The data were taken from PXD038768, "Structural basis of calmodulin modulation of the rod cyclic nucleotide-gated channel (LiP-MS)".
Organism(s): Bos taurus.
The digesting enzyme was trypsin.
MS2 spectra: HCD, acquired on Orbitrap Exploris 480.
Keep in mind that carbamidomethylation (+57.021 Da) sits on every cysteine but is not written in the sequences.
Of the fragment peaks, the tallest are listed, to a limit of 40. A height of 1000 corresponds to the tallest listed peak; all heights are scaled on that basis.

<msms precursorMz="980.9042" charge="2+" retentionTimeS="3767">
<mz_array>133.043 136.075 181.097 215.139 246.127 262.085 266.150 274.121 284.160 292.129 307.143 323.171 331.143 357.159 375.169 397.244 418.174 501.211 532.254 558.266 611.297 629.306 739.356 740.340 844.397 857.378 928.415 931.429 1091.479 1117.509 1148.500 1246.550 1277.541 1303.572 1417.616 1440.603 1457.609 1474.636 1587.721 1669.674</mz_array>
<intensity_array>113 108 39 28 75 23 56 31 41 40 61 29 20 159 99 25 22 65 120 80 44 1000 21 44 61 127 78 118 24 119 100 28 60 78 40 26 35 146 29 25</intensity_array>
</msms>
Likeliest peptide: YQDNYEGYAPSDGYYR (firm)
Modifications: none
Formula: C88H113N21O31
Share of listed intensity explained: 20%
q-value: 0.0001
Order not shown by the fragments: Y1-Q2, D3-N4, P10-D12, G13-R16
Ion assignments: 857.378: y(7)+; 136.075: imm(Y); 1148.500: y(10)+; 558.266: y(4)+; 928.415: y(8)+; 1277.541: y(11)+; 292.129: b(2)+; 274.121: b(2)-H2O+; 1440.603: y(12)+; 1669.674: y(14)+; 1091.479: y(9)+
Probably co-isolated: LTCIGNGEWSSQPPQCK, charge 2, m/z 981.45; its peaks: 215.139: b(2)+; 307.143: y(2)+; 375.169: b(3)+; 532.254: y(4)+; 629.306: y(5)+; 844.397: y(7)+; 931.429: y(8)+; 1117.509: y(9)+; 1246.550: y(10)+; 1303.572: y(11)+; 1417.616: y(12)+; 1474.636: y(13)+; 1587.721: y(14)+